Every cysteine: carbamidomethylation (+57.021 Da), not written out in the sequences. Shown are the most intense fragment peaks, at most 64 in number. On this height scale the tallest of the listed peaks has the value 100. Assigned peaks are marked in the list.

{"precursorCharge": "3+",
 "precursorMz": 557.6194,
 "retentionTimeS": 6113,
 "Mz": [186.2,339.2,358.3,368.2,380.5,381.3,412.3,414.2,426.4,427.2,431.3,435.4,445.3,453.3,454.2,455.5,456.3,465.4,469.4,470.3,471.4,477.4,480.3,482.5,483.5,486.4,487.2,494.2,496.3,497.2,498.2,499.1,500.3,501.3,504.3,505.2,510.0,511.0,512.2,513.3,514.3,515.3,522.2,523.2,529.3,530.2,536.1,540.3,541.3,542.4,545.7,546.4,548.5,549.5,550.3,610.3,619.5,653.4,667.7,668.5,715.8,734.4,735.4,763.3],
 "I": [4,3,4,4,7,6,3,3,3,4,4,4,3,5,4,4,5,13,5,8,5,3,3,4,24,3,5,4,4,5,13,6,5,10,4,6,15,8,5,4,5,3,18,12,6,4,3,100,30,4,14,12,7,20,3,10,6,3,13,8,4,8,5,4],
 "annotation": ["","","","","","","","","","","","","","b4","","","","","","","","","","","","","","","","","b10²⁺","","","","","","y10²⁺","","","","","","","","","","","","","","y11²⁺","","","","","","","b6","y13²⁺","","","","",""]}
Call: [Gln->pyro-Glu]-QILDEAGKVGELCAGK
Probability: 0.99
Modified residues: cyclisation to pyroglutamate on the N-terminus | Chemical formula: C71H119N19O25S | Intensity explained: 12% | Cleavages seen: 5 of 15 | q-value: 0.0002 | Measured neutral mass: 1669.836 Da | Order not shown by the fragments: Q1-L3, G7-G10, E11-K16

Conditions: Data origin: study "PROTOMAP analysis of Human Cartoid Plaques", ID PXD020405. The sample was prepared from Homo sapiens. Experimental condition: material: carotid atherosclerotic plaque tissue; clinical group: carotid atherosclerosis; method: SDS-PAGE in-gel tryptic digest, label-free LC-MS/MS; fraction: gel band 3. enzyme=trypsin. Precursor fragmentation: CID. Expect fragment mass errors of up to 0.5 m/z.